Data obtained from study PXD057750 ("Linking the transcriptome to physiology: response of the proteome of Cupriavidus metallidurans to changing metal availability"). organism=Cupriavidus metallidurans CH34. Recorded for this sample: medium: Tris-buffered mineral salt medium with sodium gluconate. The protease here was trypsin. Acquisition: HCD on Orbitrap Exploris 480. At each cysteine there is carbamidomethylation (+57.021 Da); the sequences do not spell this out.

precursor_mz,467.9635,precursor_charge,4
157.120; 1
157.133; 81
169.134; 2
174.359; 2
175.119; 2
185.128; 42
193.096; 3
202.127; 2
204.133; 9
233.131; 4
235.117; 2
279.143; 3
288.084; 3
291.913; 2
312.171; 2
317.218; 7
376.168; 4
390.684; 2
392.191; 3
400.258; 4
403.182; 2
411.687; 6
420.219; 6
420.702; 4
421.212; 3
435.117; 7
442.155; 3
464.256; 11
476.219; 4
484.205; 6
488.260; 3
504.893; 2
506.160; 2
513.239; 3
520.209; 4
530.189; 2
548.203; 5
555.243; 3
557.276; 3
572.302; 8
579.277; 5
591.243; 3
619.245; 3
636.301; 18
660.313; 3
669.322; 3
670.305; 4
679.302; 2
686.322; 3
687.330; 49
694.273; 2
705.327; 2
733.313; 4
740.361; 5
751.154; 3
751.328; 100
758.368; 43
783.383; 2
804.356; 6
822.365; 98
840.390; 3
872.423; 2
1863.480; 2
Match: M(+15.99)LPHGYEGQGPEHSSAR, 80%; else MLPH(+15.99)GYEGQGPEHSSAR, 5%
Protein's organism: Cupriavidus metallidurans
Observed mass: 1867.825 Da
Identified fragments (best match): 420.219 (y4) | 233.131 (a2) | 420.702 (y8^2) | 476.219 (y9-NH3^2) | 840.390 (y8) | 557.276 (y5) | 279.143 (y5^2) | 488.260 (b5-CH4SO) | 392.191 (y7^2) | 686.322 (y6) | 513.239 (y10^2) | 175.119 (y1) | 679.302 (y13-NH3^2) | 783.383 (y7)